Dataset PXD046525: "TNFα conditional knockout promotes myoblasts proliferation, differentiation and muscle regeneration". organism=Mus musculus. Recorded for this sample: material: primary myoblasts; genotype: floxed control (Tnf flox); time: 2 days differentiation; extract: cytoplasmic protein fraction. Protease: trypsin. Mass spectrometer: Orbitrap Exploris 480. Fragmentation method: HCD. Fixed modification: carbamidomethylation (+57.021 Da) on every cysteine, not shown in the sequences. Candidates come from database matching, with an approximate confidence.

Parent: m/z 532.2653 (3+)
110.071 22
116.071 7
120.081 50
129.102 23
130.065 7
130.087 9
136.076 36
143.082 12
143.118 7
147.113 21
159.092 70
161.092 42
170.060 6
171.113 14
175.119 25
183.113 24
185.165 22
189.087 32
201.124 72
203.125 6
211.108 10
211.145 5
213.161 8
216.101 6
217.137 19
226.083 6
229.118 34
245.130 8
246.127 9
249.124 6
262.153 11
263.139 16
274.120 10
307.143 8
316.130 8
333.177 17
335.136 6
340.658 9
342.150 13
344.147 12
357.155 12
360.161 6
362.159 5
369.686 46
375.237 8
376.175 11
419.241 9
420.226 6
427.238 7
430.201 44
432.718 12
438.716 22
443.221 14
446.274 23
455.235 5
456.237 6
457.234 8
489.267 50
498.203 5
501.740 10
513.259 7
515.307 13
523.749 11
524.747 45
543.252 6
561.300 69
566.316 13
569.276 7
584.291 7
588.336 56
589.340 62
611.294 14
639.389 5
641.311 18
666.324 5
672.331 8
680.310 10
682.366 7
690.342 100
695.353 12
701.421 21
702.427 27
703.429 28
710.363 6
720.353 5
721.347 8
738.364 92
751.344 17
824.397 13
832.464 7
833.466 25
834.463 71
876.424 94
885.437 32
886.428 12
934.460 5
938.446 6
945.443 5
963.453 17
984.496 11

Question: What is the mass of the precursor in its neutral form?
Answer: 1593.774 Da = 3 × (m/z − 1.00728).

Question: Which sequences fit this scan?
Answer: LGGGYYVFPGASHNR (0.99)

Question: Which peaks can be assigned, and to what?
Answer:
y7	738.36
Imm-F	120.08
y7++	369.69
Imm-Y	136.08
y8	885.44
y1	175.12
Imm-H	110.07
y6	641.31
b2	171.11
y8++	443.22
y9	984.50
y7-NH3	721.35
y5	584.29
a2	143.12
y4	513.26
int GGGY	335.14
y7-H2O	720.35

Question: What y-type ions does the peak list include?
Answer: y1, y4, y5, y6, y7, y8 and y9.

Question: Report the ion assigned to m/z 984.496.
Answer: m/z 984.496 corresponds to y9, i.e. the last 9 residues (VFPGASHNR), charge 1+.

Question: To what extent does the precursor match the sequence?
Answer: Since the calculated m/z is 532.2636, the error works out to +3.3 ppm.